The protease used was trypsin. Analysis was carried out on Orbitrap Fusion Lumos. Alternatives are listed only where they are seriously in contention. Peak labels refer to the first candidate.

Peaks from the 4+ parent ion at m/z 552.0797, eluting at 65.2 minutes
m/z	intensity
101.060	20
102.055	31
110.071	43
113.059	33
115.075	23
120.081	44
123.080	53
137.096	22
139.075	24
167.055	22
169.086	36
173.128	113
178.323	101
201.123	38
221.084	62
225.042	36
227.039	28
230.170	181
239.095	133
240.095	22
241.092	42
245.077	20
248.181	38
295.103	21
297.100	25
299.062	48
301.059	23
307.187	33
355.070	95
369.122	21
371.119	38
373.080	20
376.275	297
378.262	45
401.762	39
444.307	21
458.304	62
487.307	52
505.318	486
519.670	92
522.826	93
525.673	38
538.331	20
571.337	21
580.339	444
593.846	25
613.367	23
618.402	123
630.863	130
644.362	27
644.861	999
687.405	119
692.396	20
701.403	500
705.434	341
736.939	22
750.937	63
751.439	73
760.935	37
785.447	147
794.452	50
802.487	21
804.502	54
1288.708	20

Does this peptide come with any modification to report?
Yes, a TMT 6/10/11-plex tag on the N-terminus, a TMT 6/10/11-plex tag on K2, deamidation on Q12 and a TMT 6/10/11-plex tag on K13.

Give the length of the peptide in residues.
Residues: 13.

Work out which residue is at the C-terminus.
Lysine (K).

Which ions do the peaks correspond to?
immonium E at 102.06; internal SL-CO at 173.13; internal SL at 201.12; cleaved tag at 230.17; internal ED at 245.08; y1 at 376.28; b3++ at 401.76; b4++ at 458.30; y2-H2O at 487.31; y2 at 505.32; b5++ at 522.83; b6-H2O++ at 571.34; b6++ at 580.34; y3 at 618.40; b7++ at 644.86; b8-H2O++ at 692.40; b8++ at 701.40; y4 at 705.43; b9++ at 750.94; b9++ iso1 at 751.44; b10-H2O++ at 785.45; b10++ at 794.45; y5 at 804.50; b7 at 1288.71

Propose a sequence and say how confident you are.
(tmt)-SK(tmt)QLEDELVSLQ(deam)K(tmt) [99%]

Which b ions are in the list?
b3, b4, b5, b6, b7, b8, b9 and b10.

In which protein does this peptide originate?
Tropomyosin alpha-1 chain (Tpm1, P58771), residues 36 to 48.